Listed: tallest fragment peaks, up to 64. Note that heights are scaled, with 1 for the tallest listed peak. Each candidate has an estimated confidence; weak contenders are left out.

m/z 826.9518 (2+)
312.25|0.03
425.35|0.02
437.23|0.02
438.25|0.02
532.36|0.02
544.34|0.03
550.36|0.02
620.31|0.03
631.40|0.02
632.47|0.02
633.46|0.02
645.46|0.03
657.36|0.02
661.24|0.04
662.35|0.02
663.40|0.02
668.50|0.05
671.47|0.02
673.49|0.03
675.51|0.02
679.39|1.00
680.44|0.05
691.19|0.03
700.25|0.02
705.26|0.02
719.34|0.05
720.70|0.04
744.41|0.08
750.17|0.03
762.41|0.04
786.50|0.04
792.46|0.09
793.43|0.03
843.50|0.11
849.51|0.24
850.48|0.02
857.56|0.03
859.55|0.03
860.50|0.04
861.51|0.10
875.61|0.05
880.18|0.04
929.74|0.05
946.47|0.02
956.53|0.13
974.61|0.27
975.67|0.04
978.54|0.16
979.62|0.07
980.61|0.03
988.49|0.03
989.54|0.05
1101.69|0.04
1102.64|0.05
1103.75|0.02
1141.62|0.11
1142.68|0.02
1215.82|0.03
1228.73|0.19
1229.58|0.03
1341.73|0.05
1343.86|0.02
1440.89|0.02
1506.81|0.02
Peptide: LVVISYEGLPGSQYK (very strong)
Modified residues: none | Formula: C77H121N17O23 | Calculated mass: 1651.8821 Da | Precursor mass error: +4.2 ppm | Source protein: Probable cytosol aminopeptidase (pepA, Q600J3) | Residues: 211-225 | Protein's organism: Mesomycoplasma hyopneumoniae | Precursor neutral mass: 1651.889 Da
Labelled peaks: {"b3": 312.25, "b4": 425.35, "y3": 438.25, "b6-H2O": 657.36, "y12(2+)": 671.47, "b6": 675.51, "y6": 679.39, "y6 isotope": 680.44, "b7-H2O": 786.50, "y7": 792.46, "y7 isotope": 793.43, "b8-H2O": 843.50, "y8": 849.51, "y8 isotope": 850.48, "b8": 861.51, "b9-H2O": 956.53, "b9": 974.61, "b9 isotope": 975.67, "y9": 978.54, "y9 isotope": 979.62, "y10": 1141.62, "y10 isotope": 1142.68, "b12": 1215.82, "y11": 1228.73, "y11 isotope": 1229.58, "y12": 1341.73, "b13": 1343.86, "y13": 1440.89, "b14": 1506.81}

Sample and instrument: The study covers Mesomycoplasma hyopneumoniae 232 and Mycoplasma feriruminatoris. Experimental condition: strain: 232; material: cells; medium: Hayflick medium without glucose with 0.5% sodium pyruvate; time: 48 h growth. Digestion was done with trypsin. Spectra were recorded on LTQ Orbitrap Velos using CID fragmentation. Fragment masses are of low resolution, good to about 0.5 m/z.